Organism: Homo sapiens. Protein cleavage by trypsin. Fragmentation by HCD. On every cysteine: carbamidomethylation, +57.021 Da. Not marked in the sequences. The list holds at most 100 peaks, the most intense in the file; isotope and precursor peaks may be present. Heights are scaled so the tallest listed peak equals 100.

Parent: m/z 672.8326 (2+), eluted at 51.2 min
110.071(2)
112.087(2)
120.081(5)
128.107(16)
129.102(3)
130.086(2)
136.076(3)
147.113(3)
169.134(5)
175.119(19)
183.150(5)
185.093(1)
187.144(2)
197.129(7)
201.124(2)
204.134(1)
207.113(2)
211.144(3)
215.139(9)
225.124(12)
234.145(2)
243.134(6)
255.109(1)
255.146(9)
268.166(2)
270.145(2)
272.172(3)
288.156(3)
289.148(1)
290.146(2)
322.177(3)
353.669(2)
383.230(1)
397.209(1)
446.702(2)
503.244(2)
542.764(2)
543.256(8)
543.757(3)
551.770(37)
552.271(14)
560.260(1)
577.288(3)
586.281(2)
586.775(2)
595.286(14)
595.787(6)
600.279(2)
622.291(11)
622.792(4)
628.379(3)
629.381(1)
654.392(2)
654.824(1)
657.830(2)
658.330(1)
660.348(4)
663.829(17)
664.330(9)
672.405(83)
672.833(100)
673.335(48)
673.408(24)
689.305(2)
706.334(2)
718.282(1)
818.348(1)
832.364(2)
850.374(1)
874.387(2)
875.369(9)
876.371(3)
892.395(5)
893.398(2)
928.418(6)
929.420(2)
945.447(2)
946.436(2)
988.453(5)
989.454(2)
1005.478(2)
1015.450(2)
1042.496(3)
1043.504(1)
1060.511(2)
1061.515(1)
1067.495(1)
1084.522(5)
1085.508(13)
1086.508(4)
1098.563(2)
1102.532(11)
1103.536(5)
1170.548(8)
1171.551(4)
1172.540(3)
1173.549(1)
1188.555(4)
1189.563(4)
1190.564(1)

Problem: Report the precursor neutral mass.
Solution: First m/z − 1.00728, then × 2: 1343.651 Da.

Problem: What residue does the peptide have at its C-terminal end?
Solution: Arginine, written R.

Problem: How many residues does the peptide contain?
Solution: Its length is 11 residues.

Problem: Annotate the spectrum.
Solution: y1 = 175.12, y2 = 290.15, y4 = 577.29, y5 = 706.33, y5^2 = 353.67, y7 = 892.40, y7^2 = 446.70, y8 = 1005.48, y8^2 = 503.24, y9 = 1102.53, y9^2 = 551.77, y10^2 = 595.29, b2 = 243.13, b10 = 1170.55, y4-NH3 = 560.26, y5-NH3 = 689.31, y6-NH3 = 818.35, y7-H2O = 874.39, y7-NH3 = 875.37, y8-NH3 = 988.45, y9-H2O = 1084.52, y9-NH3 = 1085.51, y9-H2O^2 = 542.76, y9-NH3^2 = 543.26, y10-NH3 = 1172.54, y10-H2O^2 = 586.28, y10-NH3^2 = 586.78, b2-H2O = 225.12, b3-H2O = 322.18, a1 = 128.11, a2 = 215.14, parent-H2O^2 = 663.83, parent^2 = 672.83, int PL-CO = 183.15, int SP = 185.09, int PL = 211.14, int PLG = 268.17, int PLGE = 397.21, imm. R-NH3 = 112.09, y9-NH3^2 isotope = 543.76, y9^2 isotope = 552.27, y10^2 isotope = 595.79, parent-H2O^2 isotope = 664.33, parent^2 isotope = 673.34, y7-NH3 isotope = 876.37, y7 isotope = 893.40, y8-NH3 isotope = 989.45, y9-NH3 isotope = 1086.51, y9 isotope = 1103.54, b10 isotope = 1171.55, y10-NH3 isotope = 1173.55

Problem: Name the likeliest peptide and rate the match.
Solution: (ac)-LSPLGEEMRDR [0.99]

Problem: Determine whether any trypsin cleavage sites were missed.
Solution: 1, C-terminal to R9.

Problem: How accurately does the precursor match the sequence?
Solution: Computed m/z 672.8325, giving +0.2 ppm error.

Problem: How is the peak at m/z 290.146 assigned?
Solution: m/z 290.146, ion y2, the last 2 residues (DR), charge 1+.